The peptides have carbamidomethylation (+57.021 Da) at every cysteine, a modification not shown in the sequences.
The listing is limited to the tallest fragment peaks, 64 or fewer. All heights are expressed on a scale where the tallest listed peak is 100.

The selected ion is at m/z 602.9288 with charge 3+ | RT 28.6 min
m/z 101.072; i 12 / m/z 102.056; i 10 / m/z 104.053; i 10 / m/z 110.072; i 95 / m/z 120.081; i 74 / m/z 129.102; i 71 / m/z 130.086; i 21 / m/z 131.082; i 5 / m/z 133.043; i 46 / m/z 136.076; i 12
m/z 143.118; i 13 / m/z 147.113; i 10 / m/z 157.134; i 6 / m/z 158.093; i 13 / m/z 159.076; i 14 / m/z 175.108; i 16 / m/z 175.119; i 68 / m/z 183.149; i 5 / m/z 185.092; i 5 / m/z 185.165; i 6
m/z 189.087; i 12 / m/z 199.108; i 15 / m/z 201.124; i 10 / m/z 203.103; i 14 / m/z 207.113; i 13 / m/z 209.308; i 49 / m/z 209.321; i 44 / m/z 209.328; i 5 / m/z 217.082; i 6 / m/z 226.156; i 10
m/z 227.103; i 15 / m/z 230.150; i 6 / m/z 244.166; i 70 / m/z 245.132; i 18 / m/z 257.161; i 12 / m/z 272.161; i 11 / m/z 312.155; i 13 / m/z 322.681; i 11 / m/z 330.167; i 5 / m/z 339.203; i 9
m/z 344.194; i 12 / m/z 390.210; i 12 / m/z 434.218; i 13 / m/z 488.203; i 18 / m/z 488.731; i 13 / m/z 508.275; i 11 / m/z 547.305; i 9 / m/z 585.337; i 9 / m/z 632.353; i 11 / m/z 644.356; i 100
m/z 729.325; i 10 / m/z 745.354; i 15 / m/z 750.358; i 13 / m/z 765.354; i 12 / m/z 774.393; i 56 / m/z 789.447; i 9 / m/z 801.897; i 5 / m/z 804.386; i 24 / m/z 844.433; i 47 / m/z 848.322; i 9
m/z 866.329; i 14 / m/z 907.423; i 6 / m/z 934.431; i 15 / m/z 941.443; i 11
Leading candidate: FSDHESYHCPIQMR
How sure: 99%
Elemental formula: C77H111N23O24S2
Calculated mass: 1805.7614 Da
Mass error: +1.8 ppm
Share of listed intensity explained: 43%
Backbone bonds with an ion: 7 of 13
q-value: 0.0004
Annotation:
Q immonium 101.072
E immonium 102.056
M immonium 104.053
H immonium 110.072
F immonium 120.081
C(cam) immonium 133.043
Y immonium 136.076
y1-NH3+ 158.093
y1+ 175.119
a2+ 207.113
y5++ 322.681
internal PIQ 339.203
y3+ 434.218
y4+ 547.305
y5+ 644.356
y11++ 729.325
y6+ 804.386
b7-H2O+ 848.322
b7+ 866.329
y7+ 941.443

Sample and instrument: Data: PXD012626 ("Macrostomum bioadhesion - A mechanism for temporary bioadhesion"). This sample is of Macrostomum lignano origin. Recorded for this sample: strain: DV1; material: tail tissue; extract: deglycosylated. Digested with trypsin. Spectra were recorded on Q Exactive using HCD fragmentation.